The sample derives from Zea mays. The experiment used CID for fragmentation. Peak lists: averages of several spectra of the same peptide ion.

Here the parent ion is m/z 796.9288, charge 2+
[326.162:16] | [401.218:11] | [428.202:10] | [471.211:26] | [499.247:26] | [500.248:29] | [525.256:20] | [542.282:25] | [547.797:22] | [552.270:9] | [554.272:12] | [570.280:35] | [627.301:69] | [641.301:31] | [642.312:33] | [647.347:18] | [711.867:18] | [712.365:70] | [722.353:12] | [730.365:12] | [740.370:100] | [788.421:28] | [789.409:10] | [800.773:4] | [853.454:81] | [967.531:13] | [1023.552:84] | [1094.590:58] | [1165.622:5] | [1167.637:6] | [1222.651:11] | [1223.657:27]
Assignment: AVEAGAAGLIVSNHGAR
P(correct): 0.99
PTMs: none
Calculated mass: 1591.8431 Da
Matched intensity: 57%
Order not shown by the fragments: A1-V2, N13-R17
Fragment annotation:
554.272  y(5)
641.301  y(6)
1023.552  y(10)
1094.590  y(11)
547.797  y(11)++
1165.622  y(12)
1222.651  y(13)
647.347  y(14)++
711.867  y(15)++
428.202  b(5)
499.247  b(6)
570.280  b(7)
627.301  b(8)
853.454  b(10)
722.353  y(7)-H2O
552.270  b(7)-H2O
542.282  a(7)